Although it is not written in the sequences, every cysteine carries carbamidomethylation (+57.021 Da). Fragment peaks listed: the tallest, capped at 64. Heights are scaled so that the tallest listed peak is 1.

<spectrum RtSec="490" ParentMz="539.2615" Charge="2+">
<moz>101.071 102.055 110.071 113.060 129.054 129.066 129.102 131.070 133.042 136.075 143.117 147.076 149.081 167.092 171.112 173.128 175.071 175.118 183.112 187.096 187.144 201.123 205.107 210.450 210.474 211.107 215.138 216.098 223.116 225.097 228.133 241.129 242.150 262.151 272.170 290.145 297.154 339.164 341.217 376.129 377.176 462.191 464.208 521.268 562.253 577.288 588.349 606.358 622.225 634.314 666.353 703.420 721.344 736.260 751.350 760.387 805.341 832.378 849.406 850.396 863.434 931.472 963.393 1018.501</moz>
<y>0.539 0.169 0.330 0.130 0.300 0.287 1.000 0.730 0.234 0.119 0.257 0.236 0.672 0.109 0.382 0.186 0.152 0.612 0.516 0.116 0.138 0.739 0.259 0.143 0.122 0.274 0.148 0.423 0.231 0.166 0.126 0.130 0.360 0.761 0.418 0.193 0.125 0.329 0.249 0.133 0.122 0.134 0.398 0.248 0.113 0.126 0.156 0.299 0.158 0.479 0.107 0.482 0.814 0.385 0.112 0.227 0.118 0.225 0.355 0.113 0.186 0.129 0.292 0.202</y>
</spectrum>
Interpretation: EVQSGLSDSR (99%)
Mass error: -1.3 ppm
Intensity explained: 32%
Backbone bonds with an ion: 8 of 9
Order not shown by the fragments: E1-V2
Annotation: {"175.118": "y1", "262.151": "y2", "377.176": "y3", "464.208": "y4", "577.288": "y5", "634.314": "y6", "721.344": "y7", "849.406": "y8", "832.378": "y8-17", "211.107": "b2-18", "339.164": "b3-18", "102.055": "a1", "201.123": "a2", "101.071": "imm Q"}

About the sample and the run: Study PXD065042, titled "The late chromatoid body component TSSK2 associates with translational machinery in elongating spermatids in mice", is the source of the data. Sample species: Mus musculus. Sample details: strain: C57BL/6; material: testis lysate; treatment: anti-TSSK2 immunoprecipitation; extract: co-immunoprecipitation on Protein G beads. For digestion, trypsin was used. For these measurements the instrument was Q Exactive HF and fragmentation was done by HCD.